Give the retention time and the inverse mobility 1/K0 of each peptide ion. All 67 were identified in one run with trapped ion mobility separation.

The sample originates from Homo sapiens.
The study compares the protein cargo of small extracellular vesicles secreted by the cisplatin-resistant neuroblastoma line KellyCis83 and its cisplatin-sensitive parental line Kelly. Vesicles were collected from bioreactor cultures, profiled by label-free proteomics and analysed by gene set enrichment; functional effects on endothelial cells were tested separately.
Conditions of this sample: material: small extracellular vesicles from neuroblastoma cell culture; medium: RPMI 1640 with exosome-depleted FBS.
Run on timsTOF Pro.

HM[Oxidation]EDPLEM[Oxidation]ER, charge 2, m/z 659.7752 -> 1/K0 0.915, RT 12.7 min
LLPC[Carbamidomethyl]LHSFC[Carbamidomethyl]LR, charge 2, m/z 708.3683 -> 1/K0 1.013, RT 35.9 min
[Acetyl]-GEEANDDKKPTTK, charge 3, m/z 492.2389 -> 1/K0 0.727, RT 8.2 min
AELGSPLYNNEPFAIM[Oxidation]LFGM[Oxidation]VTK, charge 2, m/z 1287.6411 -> 1/K0 1.297, RT 56.5 min
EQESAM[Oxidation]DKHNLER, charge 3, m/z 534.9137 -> 1/K0 0.786, RT 8.1 min
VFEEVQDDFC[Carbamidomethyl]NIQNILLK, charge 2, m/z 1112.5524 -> 1/K0 1.226, RT 55.8 min
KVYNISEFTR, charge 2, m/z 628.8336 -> 1/K0 0.935, RT 22.3 min
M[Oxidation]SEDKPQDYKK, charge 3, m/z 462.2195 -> 1/K0 0.724, RT 8.9 min
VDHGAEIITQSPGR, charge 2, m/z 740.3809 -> 1/K0 0.978, RT 15.9 min
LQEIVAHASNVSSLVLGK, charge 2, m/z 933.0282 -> 1/K0 1.182, RT 35.7 min
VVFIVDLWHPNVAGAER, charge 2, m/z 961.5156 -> 1/K0 1.167, RT 47.7 min
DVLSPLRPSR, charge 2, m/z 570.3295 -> 1/K0 0.890, RT 22.8 min
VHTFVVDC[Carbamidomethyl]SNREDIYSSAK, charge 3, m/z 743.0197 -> 1/K0 0.908, RT 22.2 min
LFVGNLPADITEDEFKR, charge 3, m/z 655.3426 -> 1/K0 0.919, RT 41.7 min
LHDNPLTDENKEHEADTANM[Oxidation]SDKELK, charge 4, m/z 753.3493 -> 1/K0 0.962, RT 14.6 min
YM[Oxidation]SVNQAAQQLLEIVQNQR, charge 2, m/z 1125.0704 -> 1/K0 1.229, RT 51.6 min
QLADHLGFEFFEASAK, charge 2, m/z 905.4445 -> 1/K0 1.112, RT 43.1 min
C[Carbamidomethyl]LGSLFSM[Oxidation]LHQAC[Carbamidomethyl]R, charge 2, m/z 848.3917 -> 1/K0 1.116, RT 33.7 min
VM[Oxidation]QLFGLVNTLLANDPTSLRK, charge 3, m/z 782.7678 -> 1/K0 1.005, RT 53.4 min
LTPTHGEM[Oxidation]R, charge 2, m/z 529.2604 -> 1/K0 0.859, RT 9.0 min
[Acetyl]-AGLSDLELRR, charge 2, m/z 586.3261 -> 1/K0 0.933, RT 32.4 min
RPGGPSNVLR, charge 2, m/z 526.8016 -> 1/K0 0.852, RT 10.7 min
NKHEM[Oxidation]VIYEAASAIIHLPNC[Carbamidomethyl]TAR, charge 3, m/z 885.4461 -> 1/K0 1.082, RT 37.6 min
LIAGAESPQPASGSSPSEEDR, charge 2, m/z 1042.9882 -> 1/K0 1.136, RT 18.8 min
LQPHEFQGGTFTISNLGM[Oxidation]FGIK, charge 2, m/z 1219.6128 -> 1/K0 1.289, RT 44.5 min
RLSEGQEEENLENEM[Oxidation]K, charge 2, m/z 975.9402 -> 1/K0 1.101, RT 14.8 min
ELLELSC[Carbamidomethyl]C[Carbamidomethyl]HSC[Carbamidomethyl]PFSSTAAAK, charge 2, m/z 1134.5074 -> 1/K0 1.228, RT 31.1 min
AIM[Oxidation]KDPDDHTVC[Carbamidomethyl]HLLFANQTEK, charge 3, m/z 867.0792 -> 1/K0 0.966, RT 25.4 min
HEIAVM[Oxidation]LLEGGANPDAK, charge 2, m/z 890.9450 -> 1/K0 1.083, RT 29.3 min
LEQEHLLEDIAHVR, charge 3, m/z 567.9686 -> 1/K0 0.851, RT 32.3 min
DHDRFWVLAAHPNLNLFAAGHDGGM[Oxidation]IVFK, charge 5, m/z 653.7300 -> 1/K0 0.974, RT 45.8 min
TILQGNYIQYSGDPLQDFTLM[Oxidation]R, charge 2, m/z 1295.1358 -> 1/K0 1.294, RT 50.8 min
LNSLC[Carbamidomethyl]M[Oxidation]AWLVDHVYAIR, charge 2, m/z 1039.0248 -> 1/K0 1.213, RT 43.7 min
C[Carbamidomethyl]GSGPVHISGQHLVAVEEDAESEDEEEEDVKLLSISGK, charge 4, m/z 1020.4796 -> 1/K0 1.073, RT 38.0 min
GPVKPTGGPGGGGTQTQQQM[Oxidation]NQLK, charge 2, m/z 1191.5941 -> 1/K0 1.173, RT 11.6 min
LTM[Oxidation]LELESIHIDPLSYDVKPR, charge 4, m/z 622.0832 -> 1/K0 0.916, RT 42.9 min
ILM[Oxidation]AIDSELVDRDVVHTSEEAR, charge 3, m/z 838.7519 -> 1/K0 1.005, RT 33.1 min
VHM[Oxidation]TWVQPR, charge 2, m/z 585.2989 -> 1/K0 0.884, RT 12.7 min
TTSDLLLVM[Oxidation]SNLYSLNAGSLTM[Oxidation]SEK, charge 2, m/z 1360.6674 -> 1/K0 1.331, RT 49.7 min
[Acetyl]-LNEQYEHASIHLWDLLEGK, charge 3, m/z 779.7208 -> 1/K0 0.941, RT 49.4 min
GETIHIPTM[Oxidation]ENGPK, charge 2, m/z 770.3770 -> 1/K0 1.021, RT 19.3 min
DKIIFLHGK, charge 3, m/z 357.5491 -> 1/K0 0.704, RT 17.7 min
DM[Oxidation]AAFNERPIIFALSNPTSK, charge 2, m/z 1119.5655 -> 1/K0 1.230, RT 42.9 min
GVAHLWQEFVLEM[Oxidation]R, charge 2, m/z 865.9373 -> 1/K0 1.092, RT 42.6 min
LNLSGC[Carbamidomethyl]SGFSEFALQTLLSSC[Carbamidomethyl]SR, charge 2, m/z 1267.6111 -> 1/K0 1.303, RT 55.6 min
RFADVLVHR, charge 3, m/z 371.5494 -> 1/K0 0.714, RT 17.5 min
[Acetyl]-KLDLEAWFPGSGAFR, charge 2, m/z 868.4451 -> 1/K0 1.090, RT 53.2 min
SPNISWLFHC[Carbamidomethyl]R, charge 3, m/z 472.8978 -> 1/K0 0.780, RT 37.7 min
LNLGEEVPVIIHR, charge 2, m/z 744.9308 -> 1/K0 1.027, RT 36.4 min
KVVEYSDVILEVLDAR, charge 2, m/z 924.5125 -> 1/K0 1.129, RT 50.7 min
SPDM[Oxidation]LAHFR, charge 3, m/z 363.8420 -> 1/K0 0.708, RT 16.6 min
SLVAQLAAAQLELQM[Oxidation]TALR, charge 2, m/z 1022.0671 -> 1/K0 1.287, RT 54.2 min
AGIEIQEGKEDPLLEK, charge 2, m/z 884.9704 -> 1/K0 1.161, RT 29.1 min
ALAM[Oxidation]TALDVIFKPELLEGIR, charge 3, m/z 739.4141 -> 1/K0 0.914, RT 55.8 min
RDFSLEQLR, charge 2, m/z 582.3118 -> 1/K0 0.899, RT 24.7 min
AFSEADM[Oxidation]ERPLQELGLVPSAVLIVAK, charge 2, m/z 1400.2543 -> 1/K0 1.398, RT 53.2 min
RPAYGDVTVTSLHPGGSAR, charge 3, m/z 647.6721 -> 1/K0 0.911, RT 19.9 min
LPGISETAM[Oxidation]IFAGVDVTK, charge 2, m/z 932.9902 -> 1/K0 1.122, RT 47.9 min
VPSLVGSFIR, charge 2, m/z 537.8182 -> 1/K0 0.885, RT 40.0 min
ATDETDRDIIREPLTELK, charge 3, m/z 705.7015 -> 1/K0 0.896, RT 30.0 min
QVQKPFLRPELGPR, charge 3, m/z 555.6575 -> 1/K0 0.837, RT 20.7 min
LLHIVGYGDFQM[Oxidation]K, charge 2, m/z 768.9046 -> 1/K0 1.037, RT 31.4 min
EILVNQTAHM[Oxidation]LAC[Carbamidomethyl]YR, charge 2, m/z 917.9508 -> 1/K0 1.163, RT 28.3 min
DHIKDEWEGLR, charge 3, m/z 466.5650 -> 1/K0 0.788, RT 20.7 min
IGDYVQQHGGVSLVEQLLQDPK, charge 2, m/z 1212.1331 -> 1/K0 1.285, RT 46.1 min
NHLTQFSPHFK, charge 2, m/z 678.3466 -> 1/K0 0.996, RT 18.3 min
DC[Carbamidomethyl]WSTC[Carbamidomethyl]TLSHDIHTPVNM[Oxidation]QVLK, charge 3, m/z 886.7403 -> 1/K0 1.039, RT 33.1 min